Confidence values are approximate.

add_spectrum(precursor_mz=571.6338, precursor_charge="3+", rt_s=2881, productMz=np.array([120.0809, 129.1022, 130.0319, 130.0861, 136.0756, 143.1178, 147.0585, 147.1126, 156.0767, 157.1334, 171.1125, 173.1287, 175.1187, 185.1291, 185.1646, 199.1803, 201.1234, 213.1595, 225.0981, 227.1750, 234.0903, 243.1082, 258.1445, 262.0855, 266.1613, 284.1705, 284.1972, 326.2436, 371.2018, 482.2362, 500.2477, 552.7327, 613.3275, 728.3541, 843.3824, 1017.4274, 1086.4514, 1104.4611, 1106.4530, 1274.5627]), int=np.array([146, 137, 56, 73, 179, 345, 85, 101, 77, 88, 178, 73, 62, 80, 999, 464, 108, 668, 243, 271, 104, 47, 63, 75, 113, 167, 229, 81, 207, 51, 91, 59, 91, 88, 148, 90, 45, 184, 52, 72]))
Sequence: VLLLGLSC[+71.0371]DDLESHK, 0.90
Elemental formula: C74H125N19O25S
Calculated mass: 1711.8815 Da
Precursor mass error: -1.1 ppm
Explained intensity: 87%
Measured neutral mass: 1711.880 Da
Order taken from the database: V1-L2, G5-L6
Ion assignments: y1-H2O 129.1022, y1-NH3 130.0861, int LG-CO 143.1178, y1 147.1126, int LG 171.1125, int LS-CO 173.1287, a2 185.1646, int LL-CO 199.1803, int LS 201.1234, b2 213.1595, int SH 225.0981, int LL 227.1750, int SC[+71.0371]-CO 234.0903, int GLS 258.1445, int SC[+71.0371] 262.0855, y2-H2O 266.1613, y2 284.1705, int LLG 284.1972, b3 326.2436, y3 371.2018, y4-H2O 482.2362, y4 500.2477, y9++ 552.7327, y5 613.3275, y6 728.3541, y7 843.3824, y8 1017.4274, y9-H2O 1086.4514, y9 1104.4611, y11 1274.5627

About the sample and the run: Digestion protease: trypsin. The peptide ions were fragmented by HCD.